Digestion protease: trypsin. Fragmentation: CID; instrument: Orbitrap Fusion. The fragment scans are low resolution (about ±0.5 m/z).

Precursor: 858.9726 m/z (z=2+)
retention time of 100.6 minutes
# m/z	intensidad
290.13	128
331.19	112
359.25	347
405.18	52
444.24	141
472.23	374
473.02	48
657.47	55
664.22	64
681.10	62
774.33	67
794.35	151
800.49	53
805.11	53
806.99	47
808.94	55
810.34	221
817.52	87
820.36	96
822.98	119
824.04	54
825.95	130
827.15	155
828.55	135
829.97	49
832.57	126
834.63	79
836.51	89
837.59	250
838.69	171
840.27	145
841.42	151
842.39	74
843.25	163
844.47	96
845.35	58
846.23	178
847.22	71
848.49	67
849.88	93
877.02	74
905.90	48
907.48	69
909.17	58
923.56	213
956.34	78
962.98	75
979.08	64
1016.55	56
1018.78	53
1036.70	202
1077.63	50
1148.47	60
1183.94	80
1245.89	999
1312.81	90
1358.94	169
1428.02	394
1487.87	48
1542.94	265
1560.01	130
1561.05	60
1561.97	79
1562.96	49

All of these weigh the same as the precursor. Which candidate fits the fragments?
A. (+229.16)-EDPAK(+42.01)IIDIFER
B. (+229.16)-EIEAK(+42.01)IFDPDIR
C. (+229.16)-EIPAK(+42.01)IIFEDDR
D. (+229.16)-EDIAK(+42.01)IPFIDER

The answer is C. b and y ions matched to peaks: 4 for A, 7 for B, 18 for C and 4 for D.

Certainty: 0.99
Ion assignments: 290.13 y2, 405.18 y3, 794.35 y6, 907.48 y7, 1077.63 y8, 1148.47 y9, 1245.89 y10, 1358.94 y11, 359.25 b1, 472.23 b2, 810.34 b5, 923.56 b6, 1036.70 b7, 1183.94 b8, 1312.81 b9, 1428.02 b10, 1542.94 b11, 664.22 y5-NH3, 1018.78 b7-H2O, 331.19 a1, 444.24 a2, 849.88 precursor-H2O^2